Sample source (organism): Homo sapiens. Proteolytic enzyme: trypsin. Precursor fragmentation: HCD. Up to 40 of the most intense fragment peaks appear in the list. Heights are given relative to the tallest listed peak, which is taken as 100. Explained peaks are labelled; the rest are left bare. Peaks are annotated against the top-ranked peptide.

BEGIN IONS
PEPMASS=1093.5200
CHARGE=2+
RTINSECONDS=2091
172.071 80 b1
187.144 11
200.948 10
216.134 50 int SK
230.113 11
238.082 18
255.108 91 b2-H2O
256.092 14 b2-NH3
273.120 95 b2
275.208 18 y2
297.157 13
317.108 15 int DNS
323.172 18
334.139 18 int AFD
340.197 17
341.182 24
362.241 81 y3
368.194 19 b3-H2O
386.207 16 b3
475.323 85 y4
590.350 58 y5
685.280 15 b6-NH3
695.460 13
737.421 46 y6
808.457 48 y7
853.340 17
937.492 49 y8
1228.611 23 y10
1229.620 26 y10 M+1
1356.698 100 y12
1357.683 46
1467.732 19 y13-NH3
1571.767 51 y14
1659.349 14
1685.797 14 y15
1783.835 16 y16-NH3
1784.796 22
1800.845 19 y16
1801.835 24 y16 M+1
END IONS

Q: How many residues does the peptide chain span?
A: Number of residues: 19.

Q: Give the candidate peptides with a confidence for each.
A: (+43.01)-QTIDNSQGAYQEAFDISKK
Chance of being right: 99%

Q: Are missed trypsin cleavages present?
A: The number of missed sites is 1: after K18.

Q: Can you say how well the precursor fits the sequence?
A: theoretical_mz=1093.5216; error=-1.5 ppm.

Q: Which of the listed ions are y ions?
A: y2, y3, y4, y5, y6, y7, y8, y10, y12, y14, y15 and y16.